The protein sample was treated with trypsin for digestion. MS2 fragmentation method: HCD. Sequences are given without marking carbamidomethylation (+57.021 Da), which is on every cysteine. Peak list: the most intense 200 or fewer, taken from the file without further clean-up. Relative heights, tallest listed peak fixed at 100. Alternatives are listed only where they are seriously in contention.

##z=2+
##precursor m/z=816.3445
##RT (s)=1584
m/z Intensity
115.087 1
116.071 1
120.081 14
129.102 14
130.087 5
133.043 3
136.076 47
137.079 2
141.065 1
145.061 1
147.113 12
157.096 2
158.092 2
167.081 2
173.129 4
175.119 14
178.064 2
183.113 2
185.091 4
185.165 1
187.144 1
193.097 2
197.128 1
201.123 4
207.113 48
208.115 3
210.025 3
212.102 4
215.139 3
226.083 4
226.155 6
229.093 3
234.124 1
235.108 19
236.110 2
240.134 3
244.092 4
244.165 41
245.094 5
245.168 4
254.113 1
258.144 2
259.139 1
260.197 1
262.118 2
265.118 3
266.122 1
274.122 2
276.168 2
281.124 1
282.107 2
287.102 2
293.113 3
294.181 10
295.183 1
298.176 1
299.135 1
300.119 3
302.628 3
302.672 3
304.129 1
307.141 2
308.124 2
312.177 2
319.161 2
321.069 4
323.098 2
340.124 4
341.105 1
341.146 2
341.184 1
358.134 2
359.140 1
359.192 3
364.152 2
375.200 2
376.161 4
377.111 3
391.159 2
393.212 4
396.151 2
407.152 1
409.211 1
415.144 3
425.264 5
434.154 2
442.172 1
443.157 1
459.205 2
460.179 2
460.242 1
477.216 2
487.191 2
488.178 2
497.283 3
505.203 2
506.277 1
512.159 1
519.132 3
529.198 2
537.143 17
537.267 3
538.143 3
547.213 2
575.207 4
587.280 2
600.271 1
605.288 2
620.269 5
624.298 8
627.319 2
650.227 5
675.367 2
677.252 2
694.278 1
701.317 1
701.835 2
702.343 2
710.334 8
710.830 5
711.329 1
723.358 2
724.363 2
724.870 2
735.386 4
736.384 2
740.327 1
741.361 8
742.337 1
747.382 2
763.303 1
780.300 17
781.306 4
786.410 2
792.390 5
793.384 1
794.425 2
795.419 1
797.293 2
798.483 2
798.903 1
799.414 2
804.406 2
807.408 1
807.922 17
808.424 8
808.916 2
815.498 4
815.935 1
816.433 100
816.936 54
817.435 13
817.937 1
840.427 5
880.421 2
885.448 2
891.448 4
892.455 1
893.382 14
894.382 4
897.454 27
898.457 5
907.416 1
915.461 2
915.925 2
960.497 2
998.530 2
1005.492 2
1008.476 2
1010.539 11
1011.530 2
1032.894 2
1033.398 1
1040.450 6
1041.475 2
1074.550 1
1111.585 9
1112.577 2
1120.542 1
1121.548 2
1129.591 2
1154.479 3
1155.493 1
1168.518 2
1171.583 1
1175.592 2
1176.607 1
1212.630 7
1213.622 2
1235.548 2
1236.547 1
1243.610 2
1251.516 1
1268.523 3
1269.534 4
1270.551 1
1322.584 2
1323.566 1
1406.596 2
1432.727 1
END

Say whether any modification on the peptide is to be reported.
No.

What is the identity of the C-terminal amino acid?
K (lysine).

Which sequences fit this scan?
AYENNFICCTDPK
ID confidence: secure

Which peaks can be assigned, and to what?
120.081 -> imm F, 129.102 -> y1-H2O, 130.087 -> y1-NH3, 133.043 -> imm C(cam), 136.076 -> imm Y, 137.079 -> imm Y 13C, 147.113 -> y1, 207.113 -> a2, 208.115 -> a2 13C, 226.155 -> y2-H2O, 235.108 -> b2, 236.110 -> b2 13C, 244.165 -> y2, 245.168 -> y2 13C, 340.124 -> internal ENN-H2O, 341.184 -> y3-H2O, 358.134 -> internal ENN, 359.192 -> y3, 364.152 -> b3, 375.200 -> internal NFI, 376.161 -> internal NNF, 377.111 -> internal CTD, 407.152 -> internal YEN, 434.154 -> internal ICC, 460.179 -> b4-H2O, 460.242 -> y4, 505.203 -> internal ENNF, 537.143 -> internal CCTD, 538.143 -> internal CCTD 13C, 575.207 -> b5-NH3, 620.269 -> y5, 780.300 -> y6, 781.306 -> y6 13C, 893.382 -> y7, 894.382 -> y7 13C, 1040.450 -> y8, 1154.479 -> y9, 1251.516 -> y10-NH3, 1268.523 -> y10, 1269.534 -> y10 13C

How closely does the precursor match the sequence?
The theoretical value, m/z 816.3451, yields a relative error of -0.7 ppm.

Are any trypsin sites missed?
No, none.

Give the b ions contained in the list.
b2 and b3.

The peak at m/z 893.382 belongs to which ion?
That peak, m/z 893.382, is y7: the last 7 residues (ICCTDPK), charge 1+.